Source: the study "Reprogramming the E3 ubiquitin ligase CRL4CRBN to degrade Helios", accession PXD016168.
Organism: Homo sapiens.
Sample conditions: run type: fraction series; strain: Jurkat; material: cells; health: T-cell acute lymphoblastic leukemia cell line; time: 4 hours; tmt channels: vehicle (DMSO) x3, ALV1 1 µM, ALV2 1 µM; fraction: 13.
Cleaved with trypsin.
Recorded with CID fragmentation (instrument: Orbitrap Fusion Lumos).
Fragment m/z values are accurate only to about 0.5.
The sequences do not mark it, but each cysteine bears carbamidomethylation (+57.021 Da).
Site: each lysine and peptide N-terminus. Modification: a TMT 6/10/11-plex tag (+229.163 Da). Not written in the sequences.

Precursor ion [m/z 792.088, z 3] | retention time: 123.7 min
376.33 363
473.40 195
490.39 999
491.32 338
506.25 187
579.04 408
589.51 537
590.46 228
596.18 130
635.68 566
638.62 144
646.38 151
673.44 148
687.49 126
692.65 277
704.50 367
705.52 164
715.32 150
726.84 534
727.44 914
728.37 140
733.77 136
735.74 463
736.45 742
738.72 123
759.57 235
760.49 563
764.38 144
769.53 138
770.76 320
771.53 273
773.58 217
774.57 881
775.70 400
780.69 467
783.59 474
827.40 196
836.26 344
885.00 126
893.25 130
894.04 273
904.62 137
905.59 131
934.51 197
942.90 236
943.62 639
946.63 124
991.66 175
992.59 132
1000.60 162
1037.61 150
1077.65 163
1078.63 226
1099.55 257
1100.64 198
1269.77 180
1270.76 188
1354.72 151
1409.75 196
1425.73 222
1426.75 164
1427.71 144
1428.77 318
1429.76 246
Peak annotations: 376.33 y(1), 490.39 y(2), 589.51 y(3), 704.50 y(4), 904.62 y(6), 991.66 y(7), 638.62 y(10) 2+, 738.72 y(12) 2+, 673.44 b(4), 1099.55 b(8), 579.04 b(9) 2+, 1269.77 b(10), 635.68 b(10) 2+, 692.65 b(11) 2+, 735.74 b(12) 2+, 836.26 b(14) 2+, 473.40 y(2)-NH3, 687.49 y(4)-NH3, 773.58 y(5)-H2O, 726.84 b(12)-H2O 2+, 783.59 b(13)-H2O 2+, 491.32 y(2) isotope, 590.46 y(3) isotope, 705.52 y(4) isotope, 992.59 y(7) isotope, 1100.64 b(8) isotope
Rank 1: LENSPEAEGLNSISDVNK, 0.99
Mods: only the fixed ones
Elemental formula: C95[13C]8H170N24[15N]2O37
Calculated monoisotopic mass: 2373.2429 Da
Share of listed intensity explained: 44%
Bond coverage: 11 of 17
Protein match: Zinc finger protein 394 (ZNF394, Q53GI3)
Location: 255-272
Order not fixed by the main ion series: L1-S4, P5-E6, A7-E8, I13-S14